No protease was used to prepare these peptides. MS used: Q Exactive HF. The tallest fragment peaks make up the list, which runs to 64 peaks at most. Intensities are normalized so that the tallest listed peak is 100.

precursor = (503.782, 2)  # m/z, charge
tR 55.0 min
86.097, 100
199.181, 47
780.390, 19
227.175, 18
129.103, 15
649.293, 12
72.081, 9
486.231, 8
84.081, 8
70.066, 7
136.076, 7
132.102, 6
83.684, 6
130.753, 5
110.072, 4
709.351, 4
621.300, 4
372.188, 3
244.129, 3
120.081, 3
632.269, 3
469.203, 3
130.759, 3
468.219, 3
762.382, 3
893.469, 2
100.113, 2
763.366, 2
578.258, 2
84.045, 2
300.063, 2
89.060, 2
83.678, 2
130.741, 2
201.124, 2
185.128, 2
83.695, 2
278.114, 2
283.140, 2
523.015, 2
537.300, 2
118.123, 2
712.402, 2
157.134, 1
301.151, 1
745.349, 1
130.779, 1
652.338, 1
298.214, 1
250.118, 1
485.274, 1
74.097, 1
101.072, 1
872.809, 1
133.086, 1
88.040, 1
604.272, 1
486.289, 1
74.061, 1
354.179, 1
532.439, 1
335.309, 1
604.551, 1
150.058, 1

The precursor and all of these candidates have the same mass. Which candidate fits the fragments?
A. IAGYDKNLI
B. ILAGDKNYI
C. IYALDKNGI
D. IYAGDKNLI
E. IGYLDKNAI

B
A count of matched b and y ions gives 4 for A, 9 for B, 2 for C, 3 for D and 2 for E.

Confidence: 99%
Assignments:
imm(K-NH3) 84.08
imm(L/I) 86.10
imm(D) 88.04
y1 132.10
imm(Y) 136.08
int LA-CO 157.13
int LA 185.13
a2 199.18
b2 227.18
int DK 244.13
int NY-CO 250.12
int NY 278.11
b3 298.21
int GDK 301.15
int AGDK 372.19
y4 537.30
y5 652.34
y6 709.35
b7 712.40
y7-H2O 762.38
y7-NH3 763.37
y7 780.39
y8 893.47